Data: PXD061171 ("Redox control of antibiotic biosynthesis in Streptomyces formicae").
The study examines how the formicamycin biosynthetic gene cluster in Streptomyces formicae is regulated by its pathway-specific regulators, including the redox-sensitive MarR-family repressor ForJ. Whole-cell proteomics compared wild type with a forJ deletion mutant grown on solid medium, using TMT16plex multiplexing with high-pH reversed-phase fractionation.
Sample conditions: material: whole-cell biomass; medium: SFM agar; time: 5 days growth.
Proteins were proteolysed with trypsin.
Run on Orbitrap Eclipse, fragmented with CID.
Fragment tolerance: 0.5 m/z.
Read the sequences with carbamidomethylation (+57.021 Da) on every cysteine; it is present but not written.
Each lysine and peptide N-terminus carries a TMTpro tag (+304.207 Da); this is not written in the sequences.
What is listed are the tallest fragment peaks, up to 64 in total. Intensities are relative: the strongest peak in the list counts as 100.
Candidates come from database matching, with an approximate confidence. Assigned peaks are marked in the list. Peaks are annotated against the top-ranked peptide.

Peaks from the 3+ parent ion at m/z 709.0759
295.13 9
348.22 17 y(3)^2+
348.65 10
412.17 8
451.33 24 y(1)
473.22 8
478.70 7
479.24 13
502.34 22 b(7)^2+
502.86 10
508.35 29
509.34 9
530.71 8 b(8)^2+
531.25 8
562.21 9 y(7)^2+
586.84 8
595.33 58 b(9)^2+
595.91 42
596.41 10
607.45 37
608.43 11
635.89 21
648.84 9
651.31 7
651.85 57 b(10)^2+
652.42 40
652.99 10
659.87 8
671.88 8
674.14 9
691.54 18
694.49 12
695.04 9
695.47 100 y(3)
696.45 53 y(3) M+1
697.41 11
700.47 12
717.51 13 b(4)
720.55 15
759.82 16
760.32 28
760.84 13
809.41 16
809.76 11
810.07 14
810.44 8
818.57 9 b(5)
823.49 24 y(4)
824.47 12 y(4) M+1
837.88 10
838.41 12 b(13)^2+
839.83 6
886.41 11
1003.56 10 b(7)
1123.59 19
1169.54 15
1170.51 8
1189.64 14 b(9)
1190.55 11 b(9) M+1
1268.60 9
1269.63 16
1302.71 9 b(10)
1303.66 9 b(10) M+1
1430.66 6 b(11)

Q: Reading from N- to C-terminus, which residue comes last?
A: K, lysine.

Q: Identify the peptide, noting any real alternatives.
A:
1) IDAITNAGEIQPFK, probability 99%